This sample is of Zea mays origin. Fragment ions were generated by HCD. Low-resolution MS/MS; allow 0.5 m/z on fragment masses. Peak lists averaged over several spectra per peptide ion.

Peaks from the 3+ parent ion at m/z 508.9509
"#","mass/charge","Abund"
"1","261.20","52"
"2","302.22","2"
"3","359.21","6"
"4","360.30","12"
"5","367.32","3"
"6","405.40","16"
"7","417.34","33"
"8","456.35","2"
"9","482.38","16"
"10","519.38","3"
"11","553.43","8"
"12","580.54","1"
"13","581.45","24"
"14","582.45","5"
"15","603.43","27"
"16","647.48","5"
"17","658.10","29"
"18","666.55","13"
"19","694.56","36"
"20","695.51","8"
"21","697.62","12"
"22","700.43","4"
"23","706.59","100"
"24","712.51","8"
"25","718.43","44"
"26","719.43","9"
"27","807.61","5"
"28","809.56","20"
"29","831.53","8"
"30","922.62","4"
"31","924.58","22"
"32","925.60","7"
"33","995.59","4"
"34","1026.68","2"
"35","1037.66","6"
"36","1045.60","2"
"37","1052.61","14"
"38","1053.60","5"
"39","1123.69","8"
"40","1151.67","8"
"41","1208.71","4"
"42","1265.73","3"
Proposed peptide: LPLRDVLDDAGVGGK (99%)
Stretches of unproven order: L3-R4, D5-V6, G13-K15
Peak labels: y14++ = 706.59, y3+ = 261.20, y8+ = 718.43, b6+ = 694.56, y5+ = 417.34, y13++ = 658.10, y7+ = 603.43, a6+ = 666.55, y14-H2O++ = 697.62, y4+ = 360.30, y8+ isotope = 719.43, b6+ isotope = 695.51, y9+ = 831.53, b9+ = 1037.66, b7+ = 807.61, b8+ = 922.62, y8-H2O+ = 700.43, b9++ = 519.38, y11+ = 1045.60